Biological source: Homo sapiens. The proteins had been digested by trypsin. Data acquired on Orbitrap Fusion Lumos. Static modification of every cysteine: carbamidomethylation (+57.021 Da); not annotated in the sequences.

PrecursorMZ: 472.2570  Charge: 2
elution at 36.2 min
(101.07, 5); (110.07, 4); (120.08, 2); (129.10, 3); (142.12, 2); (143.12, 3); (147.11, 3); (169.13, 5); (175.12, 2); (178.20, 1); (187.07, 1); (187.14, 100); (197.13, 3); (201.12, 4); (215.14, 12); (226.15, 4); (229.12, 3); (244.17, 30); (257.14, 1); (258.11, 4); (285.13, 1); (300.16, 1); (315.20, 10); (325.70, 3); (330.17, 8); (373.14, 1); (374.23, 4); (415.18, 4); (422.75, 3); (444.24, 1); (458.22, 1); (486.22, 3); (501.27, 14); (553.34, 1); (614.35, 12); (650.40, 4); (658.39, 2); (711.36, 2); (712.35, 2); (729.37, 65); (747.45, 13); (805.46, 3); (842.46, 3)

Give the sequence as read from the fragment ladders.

Precursor m/z 472.2570 at 2+ works out to 942.499 Da neutral mass.

y series, C-terminal end first, starting from the mass of water plus a proton (19.018):
y1 147.11: +128.09 = K
y2 244.17: +97.06 = P
y3 315.20: +71.03 = A
y4 444.24: +129.04 = E
y5 501.27: +57.03 = G
y6 614.35: +113.08 = L/I
y7 729.37: +115.02 = D
y8 842.46: +113.09 = L/I
MH+ exceeds the last y ion by 101.05, corresponding to T

Beginning at a proton (1.007), read the b ions from the N-terminus:
b2 215.14: +214.13 = tentatively L/I + T, order unknown
b3 330.17: +115.03 = D

TIDIGEAPK matches; calculated mass 942.502 Da. Telling L from I takes more than these masses.

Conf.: confident
Peak identities:
147.11 y1
244.17 y2
315.20 y3
444.24 y4
501.27 y5
614.35 y6
729.37 y7
842.46 y8
215.14 b2
330.17 b3
129.10 y1-H2O
226.15 y2-H2O
711.36 y7-H2O
712.35 y7-NH3
197.13 b2-H2O
187.14 a2
187.07 internal GE
201.12 internal ID-CO
229.12 internal ID
258.11 internal GEA
300.16 internal IGE
415.18 internal DIGE